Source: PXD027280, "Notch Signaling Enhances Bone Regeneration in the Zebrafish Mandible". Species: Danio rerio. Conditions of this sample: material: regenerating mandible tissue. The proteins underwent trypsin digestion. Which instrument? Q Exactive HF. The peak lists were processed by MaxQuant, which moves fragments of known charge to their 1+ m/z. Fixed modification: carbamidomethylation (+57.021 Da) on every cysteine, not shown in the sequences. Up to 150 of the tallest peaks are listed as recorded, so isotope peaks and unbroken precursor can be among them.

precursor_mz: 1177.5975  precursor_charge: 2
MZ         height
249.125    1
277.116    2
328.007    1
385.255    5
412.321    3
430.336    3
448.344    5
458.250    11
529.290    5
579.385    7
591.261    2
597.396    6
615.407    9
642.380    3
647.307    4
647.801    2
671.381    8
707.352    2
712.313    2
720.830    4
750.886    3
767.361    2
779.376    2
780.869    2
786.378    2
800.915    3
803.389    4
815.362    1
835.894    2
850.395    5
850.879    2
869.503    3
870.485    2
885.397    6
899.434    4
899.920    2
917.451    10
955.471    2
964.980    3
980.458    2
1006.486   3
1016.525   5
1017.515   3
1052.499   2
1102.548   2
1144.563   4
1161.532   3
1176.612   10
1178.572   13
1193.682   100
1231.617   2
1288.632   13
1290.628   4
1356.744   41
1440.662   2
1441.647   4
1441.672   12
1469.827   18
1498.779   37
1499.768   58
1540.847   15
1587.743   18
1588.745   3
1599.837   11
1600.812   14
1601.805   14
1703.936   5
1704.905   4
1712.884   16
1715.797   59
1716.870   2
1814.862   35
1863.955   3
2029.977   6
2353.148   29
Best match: FELTCYALYPQVQVIAPWR
Estimated probability: 0.90
PTMs: only the fixed ones; Elemental formula: C112H164N26O28S; Calculated mass: 2353.1929 Da; Precursor mass error: -5.3 ppm; Intensity explained: 30%; Bond coverage: 11 of 18; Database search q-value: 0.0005; From protein: Argininosuccinate synthase (ass1, Q66I24); Neutral mass: 2353.180 Da; Stretches of unproven order: F1-E2, L3-T4, P10-V12, Q13-V14, P17-R19
Peak identities:
458.250,y(3)
529.290,y(4)
642.380,y(5)
869.503,y(7)
1193.682,y(10)
1356.744,y(11)
1469.827,y(12)
1540.847,y(13)
1703.936,y(14)
1863.955,y(15)
277.116,b(2)
885.397,b(7)
1161.532,b(9)
980.458,b(8)-H2O
249.125,a(2)